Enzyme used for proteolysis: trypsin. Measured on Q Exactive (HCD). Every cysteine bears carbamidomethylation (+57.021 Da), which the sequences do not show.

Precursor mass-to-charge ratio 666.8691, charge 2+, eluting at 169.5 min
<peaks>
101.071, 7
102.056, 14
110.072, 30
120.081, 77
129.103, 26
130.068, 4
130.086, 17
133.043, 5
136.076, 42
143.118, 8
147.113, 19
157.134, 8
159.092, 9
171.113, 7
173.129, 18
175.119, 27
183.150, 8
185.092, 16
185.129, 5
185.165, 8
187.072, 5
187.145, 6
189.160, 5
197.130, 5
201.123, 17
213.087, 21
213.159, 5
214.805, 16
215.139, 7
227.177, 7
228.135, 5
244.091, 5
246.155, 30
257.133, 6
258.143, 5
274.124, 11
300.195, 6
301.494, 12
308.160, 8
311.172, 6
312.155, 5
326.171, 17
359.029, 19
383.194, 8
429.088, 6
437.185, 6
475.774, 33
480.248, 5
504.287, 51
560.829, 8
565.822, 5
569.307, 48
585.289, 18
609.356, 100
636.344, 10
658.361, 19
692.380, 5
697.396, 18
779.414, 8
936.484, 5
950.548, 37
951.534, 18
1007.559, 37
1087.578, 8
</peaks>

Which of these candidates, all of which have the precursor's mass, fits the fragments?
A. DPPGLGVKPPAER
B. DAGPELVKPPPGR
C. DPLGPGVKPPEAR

Chosen: C (DPLGPGVKPPEAR). Per candidate, the matched b and y ions number 8 for A, 4 for B and 16 for C.

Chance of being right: 0.99
Fragment annotation: y1 (175.119); y2 (246.155); y5 (569.307); y6 (697.396); y9 (950.548); y9++ (475.774); y10 (1007.559); y10++ (504.287); y11++ (560.829); y12++ (609.356); b2 (213.087); b3 (326.171); b4 (383.194); b5 (480.248); b7 (636.344); b11 (1087.578); b3-H2O (308.160); a2 (185.092); precursor-NH3++ (658.361); internal-LG-CO (143.118); internal-LG (171.113); internal-GPGV (311.172); imm. E (102.056)